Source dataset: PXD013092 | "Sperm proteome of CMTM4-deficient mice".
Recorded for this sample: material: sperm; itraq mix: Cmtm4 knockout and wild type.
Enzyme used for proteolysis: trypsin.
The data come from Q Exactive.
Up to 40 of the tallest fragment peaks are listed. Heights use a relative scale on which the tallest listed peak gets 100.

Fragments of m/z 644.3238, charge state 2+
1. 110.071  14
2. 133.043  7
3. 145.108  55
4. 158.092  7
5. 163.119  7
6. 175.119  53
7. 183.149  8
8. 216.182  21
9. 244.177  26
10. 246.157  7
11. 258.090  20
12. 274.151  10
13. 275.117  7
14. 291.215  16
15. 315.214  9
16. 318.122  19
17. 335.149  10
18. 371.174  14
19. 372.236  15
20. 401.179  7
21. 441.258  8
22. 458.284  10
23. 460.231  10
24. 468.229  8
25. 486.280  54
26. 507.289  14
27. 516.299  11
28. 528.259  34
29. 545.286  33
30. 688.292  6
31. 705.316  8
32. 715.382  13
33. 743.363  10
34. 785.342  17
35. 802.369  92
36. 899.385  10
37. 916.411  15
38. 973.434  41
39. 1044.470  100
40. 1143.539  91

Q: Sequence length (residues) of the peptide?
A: Its length is 10 residues.

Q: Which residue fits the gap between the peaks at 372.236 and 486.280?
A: Subtraction gives 114.044, which matches the residue mass of asparagine (N) (114.043).

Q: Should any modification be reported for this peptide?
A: Yes, the peptide carries an iTRAQ 4-plex tag on the N-terminus, carbamidomethylation on C6 and carbamidomethylation on C9.

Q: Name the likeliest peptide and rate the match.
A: (+144.10)-VAGNPC(+57.02)PIC(+57.02)R, near certain

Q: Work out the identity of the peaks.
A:
* 175.119 = y(1)
* 335.149 = y(2)
* 545.286 = y(4)
* 705.316 = y(5)
* 802.369 = y(6)
* 916.411 = y(7)
* 973.434 = y(8)
* 1044.470 = y(9)
* 244.177 = b(1)
* 315.214 = b(2)
* 372.236 = b(3)
* 486.280 = b(4)
* 743.363 = b(6)
* 158.092 = y(1)-NH3
* 318.122 = y(2)-NH3
* 528.259 = y(4)-NH3
* 688.292 = y(5)-NH3
* 785.342 = y(6)-NH3
* 899.385 = y(7)-NH3
* 216.182 = a(1)
* 458.284 = a(4)
* 258.090 = internal PC(+57.02)
* 371.174 = internal C(+57.02)PI
* 468.229 = internal PC(+57.02)PI
* 133.043 = C(cam) immonium
* 145.108 = tag ion

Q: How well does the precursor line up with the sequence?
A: From the calculated m/z, 644.3245, an error of -1.2 ppm follows.

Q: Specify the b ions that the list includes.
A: b1, b2, b3, b4 and b6.